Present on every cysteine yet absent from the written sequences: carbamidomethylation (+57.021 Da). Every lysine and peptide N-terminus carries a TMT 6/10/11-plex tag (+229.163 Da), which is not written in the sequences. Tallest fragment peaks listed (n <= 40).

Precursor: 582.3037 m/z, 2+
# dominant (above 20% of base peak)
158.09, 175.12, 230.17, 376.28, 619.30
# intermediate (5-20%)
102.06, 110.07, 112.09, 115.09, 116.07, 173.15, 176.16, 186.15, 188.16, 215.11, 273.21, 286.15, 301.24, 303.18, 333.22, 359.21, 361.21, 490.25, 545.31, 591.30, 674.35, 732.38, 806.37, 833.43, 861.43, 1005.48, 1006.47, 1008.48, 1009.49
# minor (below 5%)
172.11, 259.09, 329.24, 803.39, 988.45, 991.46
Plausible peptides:
#1 MEELEAGR, 0.99
Monoisotopic mass: 1162.5855 Da; Precursor error: +6.3 ppm; Explained intensity: 63%; Bond coverage: 6 of 7; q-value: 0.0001; Measured neutral mass: 1162.593 Da
Peak labels: 102.06 -> imm. E; 112.09 -> imm. R-NH3; 158.09 -> y1-NH3+; 175.12 -> y1+; 215.11 -> y2-NH3+; 230.17 -> whole tag; 286.15 -> y3-NH3+; 303.18 -> y3+; 333.22 -> a1+; 361.21 -> b1+; 490.25 -> b2+; 545.31 -> y5+; 591.30 -> a3+; 619.30 -> b3+; 674.35 -> y6+; 732.38 -> b4+; 803.39 -> y7+; 833.43 -> a5+; 861.43 -> b5+

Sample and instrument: The sample under study is from Mus musculus. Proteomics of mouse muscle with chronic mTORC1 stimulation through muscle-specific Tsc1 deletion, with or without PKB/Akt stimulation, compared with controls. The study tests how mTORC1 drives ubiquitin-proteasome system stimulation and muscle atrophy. Sample conditions: material: skeletal muscle. Cleaved with trypsin. Instrument for these spectra: Q Exactive HF.